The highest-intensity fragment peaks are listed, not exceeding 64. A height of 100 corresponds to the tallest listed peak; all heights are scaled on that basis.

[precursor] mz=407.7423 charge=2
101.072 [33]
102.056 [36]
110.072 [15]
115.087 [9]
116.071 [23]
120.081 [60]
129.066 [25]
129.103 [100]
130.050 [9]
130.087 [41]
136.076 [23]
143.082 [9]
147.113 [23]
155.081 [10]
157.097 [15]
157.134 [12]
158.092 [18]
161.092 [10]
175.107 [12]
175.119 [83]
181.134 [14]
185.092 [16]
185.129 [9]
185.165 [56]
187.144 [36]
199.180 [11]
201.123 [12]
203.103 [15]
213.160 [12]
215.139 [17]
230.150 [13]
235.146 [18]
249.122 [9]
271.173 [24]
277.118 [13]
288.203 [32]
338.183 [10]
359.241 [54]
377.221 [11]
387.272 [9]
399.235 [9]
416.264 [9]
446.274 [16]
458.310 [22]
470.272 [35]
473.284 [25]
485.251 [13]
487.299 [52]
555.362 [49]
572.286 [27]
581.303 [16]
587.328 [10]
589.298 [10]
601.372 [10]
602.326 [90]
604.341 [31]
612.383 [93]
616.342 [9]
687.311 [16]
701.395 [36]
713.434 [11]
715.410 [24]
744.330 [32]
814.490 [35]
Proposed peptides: {"TTGPAVLR": "near certain"}
Modifications: none
Chemical formula: C35H63N11O11
Monoisotopic mass: 813.4709 Da
Error: -1.0 ppm
Explained intensity: 24%
Bond coverage: 7 of 7
Source protein: Ribose 5-phosphate isomerase, putative (Tb11.01.0700, Q384D1)
Taxon: Trypanosoma brucei
Observed mass: 813.470 Da
Identified fragments:
- y1-NH3, 158.092
- a2, 175.107
- y1, 175.119
- b2-H2O, 185.092
- b2, 203.103
- y2-NH3, 271.173
- y2, 288.203
- y3, 387.272
- y4, 458.310
- y5, 555.362
- y6, 612.383
- y7, 713.434

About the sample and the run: Material from Trypanosoma brucei was analysed. Conditions of this sample: material: cells; time: bloodstream form. Proteins were cut into peptides with trypsin. Instrument = Q Exactive. Processing: isotope clusters collapsed and converted to charge 1; other peaks left as measured.